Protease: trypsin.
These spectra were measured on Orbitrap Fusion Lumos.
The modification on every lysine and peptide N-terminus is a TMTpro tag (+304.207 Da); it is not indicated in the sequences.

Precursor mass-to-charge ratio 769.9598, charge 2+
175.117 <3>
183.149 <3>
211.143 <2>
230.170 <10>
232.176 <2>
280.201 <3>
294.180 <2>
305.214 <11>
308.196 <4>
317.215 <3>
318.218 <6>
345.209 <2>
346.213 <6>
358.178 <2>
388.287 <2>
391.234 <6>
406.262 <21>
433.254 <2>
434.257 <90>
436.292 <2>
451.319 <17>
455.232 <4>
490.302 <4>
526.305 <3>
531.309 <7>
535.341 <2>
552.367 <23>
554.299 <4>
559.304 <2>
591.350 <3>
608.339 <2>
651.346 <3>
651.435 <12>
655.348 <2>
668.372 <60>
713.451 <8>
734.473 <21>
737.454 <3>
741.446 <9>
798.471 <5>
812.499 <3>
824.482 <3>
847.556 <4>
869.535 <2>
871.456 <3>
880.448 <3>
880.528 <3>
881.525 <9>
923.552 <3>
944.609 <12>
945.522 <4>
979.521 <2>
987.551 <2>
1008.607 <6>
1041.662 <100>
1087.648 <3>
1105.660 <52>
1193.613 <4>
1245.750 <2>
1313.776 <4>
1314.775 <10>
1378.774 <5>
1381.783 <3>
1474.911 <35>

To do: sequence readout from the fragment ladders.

Taking the precursor at m/z 769.9598 with its charge of 2+, we get a neutral mass of 1537.905 Da.

Here is the y series, read from the C-terminus and starting from water plus a proton (19.018):
y1 451.319: +432.301 = K(+304.21)
y2 552.367: +101.048 = T
y3 651.435: +99.068 = V
y4 798.471: +147.036 = M(+15.99)
y6 1008.607: +210.136 = tentatively L/I + P, order unknown
y7 1105.660: +97.053 = P
From the final y ion to the full peptide (MH+): 433.25 = E with the terminal +304.21

In the b series, reading runs from the N-terminus and begins at a proton (1.007):
b1 434.257: +433.250 = E with the terminal +304.21
b2 531.309: +97.052 = P
b4 741.446: +210.137 = tentatively L/I + P, order unknown
b6 987.551: +246.105 = tentatively M(+15.99) + V, order unknown
From the final b ion to the full peptide (MH+, water subtracted): 533.35 = tentatively K(+304.21) + T, order unknown

What the steps support is EP<210.137>M(+15.99)VTK; they leave the rest open.

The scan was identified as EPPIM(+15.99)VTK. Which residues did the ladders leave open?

PI accounts for the 210.137 gap (calc. 210.137).
Its calculated mass is 1537.903 Da, and the precursor gives 1537.905.

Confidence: very strong, 99%
Matched peaks: 305.214 cleaved tag | 308.196 internal PPI | 358.178 internal PIM(+15.99) | 406.262 a1 | 434.257 b1 | 451.319 y1 | 455.232 internal PPIM(+15.99) | 531.309 b2 | 535.341 y2-NH3 | 552.367 y2 | 554.299 internal PPIM(+15.99)V | 651.435 y3 | 655.348 internal PPIM(+15.99)VT | 713.451 a4 | 734.473 y4-CH4SO | 741.446 b4 | 798.471 y4 | 824.482 b5-CH4SO | 847.556 y5-CH4SO | 923.552 b6-CH4SO | 944.609 y6-CH4SO | 987.551 b6 | 1008.607 y6 | 1041.662 y7-CH4SO | 1087.648 y7-H2O | 1105.660 y7